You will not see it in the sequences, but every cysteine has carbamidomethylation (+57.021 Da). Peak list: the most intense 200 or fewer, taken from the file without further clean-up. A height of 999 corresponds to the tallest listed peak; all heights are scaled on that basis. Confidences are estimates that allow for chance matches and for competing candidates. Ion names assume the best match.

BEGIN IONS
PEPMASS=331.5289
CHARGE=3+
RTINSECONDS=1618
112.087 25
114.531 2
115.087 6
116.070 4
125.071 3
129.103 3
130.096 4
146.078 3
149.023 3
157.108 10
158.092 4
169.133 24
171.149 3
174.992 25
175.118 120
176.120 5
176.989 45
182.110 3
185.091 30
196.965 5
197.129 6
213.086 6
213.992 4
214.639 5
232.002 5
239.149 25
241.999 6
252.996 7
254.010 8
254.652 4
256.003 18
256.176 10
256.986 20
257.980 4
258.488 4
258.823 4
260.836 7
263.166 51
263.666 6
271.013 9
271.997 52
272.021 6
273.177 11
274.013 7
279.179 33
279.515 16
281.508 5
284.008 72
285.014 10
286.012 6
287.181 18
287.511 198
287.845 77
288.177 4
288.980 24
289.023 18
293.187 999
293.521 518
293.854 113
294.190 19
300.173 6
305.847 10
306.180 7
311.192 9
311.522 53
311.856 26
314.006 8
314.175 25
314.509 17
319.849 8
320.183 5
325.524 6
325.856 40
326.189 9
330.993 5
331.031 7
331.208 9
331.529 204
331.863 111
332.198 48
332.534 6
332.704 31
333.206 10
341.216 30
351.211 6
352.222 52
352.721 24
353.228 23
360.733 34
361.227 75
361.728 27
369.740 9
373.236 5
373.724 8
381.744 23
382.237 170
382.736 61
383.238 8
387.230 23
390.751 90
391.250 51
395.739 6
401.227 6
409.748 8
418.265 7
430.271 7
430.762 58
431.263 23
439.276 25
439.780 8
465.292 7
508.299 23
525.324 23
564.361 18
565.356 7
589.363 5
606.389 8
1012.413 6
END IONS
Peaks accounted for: 175.118 is y1 +R | 214.639 is y3(2+) +PR | 525.324 is y4 +P | 263.166 is y4(2+) | 341.216 is y5(2+) +R | 390.751 is y6(2+) +V | 260.836 is y6(3+) | 439.276 is y7(2+) +P | 293.187 is y7(3+) | 213.086 is b2 +DP | 157.108 is y1-18 | 158.092 is y1-17 | 508.299 is y4-17 | 254.652 is y4-17(2+) | 382.237 is y6-17(2+) | 430.762 is y7-17(2+) | 185.091 is a2 | 325.524 is p-18(3+) | 325.856 is p-17(3+) | 331.529 is p(3+) | 351.211 is internal RPP | 353.228 is internal PVR | 112.087 is immonium R-17 | 176.120 is y1 13C | 263.666 is y4(2+) 13C | 293.521 is y7(3+) 13C | 293.854 is y7(3+) 13C2 | 294.190 is y7(3+) 13C3 | 326.189 is p-17(3+) 13C | 331.863 is p(3+) 13C | 332.198 is p(3+) 13C2 | 332.534 is p(3+) 13C3 | 382.736 is y6-17(2+) 13C | 383.238 is y6-17(2+) 13C2 | 391.250 is y6(2+) 13C | 431.263 is y7-17(2+) 13C | 439.780 is y7(2+) 13C
Sequence: DPVRPPRR - 99%
Formula: C42H73N17O11; Calculated mass: 991.5675 Da; Error: -2.7 ppm; Intensity explained: 68%; Protein match: RING finger and SPRY domain-containing protein 1 (RSPRY1, Q96DX4); Species: Homo sapiens; Residues the ladder does not order: P6-R7

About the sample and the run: Sample: Homo sapiens. The proteins were cleaved with trypsin. Fragmentation by HCD.